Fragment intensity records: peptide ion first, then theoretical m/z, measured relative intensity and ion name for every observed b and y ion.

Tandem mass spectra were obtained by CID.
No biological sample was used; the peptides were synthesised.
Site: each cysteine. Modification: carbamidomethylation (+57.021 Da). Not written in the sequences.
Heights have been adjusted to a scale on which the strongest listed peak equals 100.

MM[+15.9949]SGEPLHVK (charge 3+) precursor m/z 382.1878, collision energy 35
147.113 9 y1
192.124 4 y3 2+
246.181 7 y2
279.083 23 b2
297.192 100 y5 2+
366.115 8 b3
383.240 1 y3
390.224 36 y7 2+
423.137 12 b4
433.740 80 y8 2+
450.191 9 b8 2+
496.324 8 y4
499.725 40 b9 2+
507.258 10 y9 2+
552.179 22 b5
593.377 52 y5
649.232 3 b6
722.420 1 y6
762.316 1 b7
779.441 2 y7
866.473 1 y8
899.375 1 b8

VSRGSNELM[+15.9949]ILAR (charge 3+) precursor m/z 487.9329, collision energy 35
172.108 1 b3 2+
175.119 5 y1
180.124 1 y3 2+
187.108 4 b2
236.666 2 y4 2+
244.135 5 b5 2+
246.156 18 y2
301.156 3 b6 2+
310.183 22 y5 2+
343.209 4 b3
359.240 36 y3
365.678 10 b7 2+
366.725 23 y6 2+
400.230 5 b4
422.220 73 b8 2+
431.247 14 y7 2+
472.324 69 y4
487.262 1 b5
495.737 12 b9 2+
552.279 27 b10 2+
560.295 2 y10 2+
601.305 15 b6
608.821 21 b11 2+
619.360 100 y5
638.346 6 y11 2+
644.340 5 b12 2+
681.862 3 y12 2+
730.348 21 b7
732.444 12 y6
843.432 10 b8
861.486 2 y7
990.467 2 b9
1103.551 1 b10
1119.583 1 y10

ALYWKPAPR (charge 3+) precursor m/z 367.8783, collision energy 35
172.108 1 y3 2+
175.119 1 y1
185.128 15 b2
220.634 1 y4 2+
272.172 1 y2
284.682 1 y5 2+
331.687 3 b5 2+
343.209 1 y3
348.192 2 b3
377.722 7 y6 2+
380.213 1 b6 2+
415.732 1 b7 2+
440.262 6 y4
459.253 100 y7 2+
464.258 1 b8 2+
515.795 5 y8 2+
534.271 1 b4
568.357 1 y5
662.366 1 b5
754.436 1 y6
830.456 1 b7

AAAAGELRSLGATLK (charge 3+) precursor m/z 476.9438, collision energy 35
143.081 4 b2
147.113 1 y1
214.119 5 b3
245.155 1 y5 2+
260.197 1 y2
285.156 5 b4
342.177 1 b5
345.213 1 y7 2+
361.245 1 y3
370.706 3 b8 2+
414.222 1 b9 2+
423.264 1 y8 2+
432.282 1 y4
470.764 1 b10 2+
471.220 1 b6
479.806 1 y9 2+
489.303 5 y5
499.275 1 b11 2+
534.793 1 b12 2+
544.327 4 y10 2+
572.838 33 y11 2+
584.304 1 b7
585.317 1 b13 2+
602.387 1 y6
608.356 23 y12 2+
643.875 100 y13 2+
679.394 10 y14 2+
689.419 2 y7
740.405 1 b8
827.437 1 b9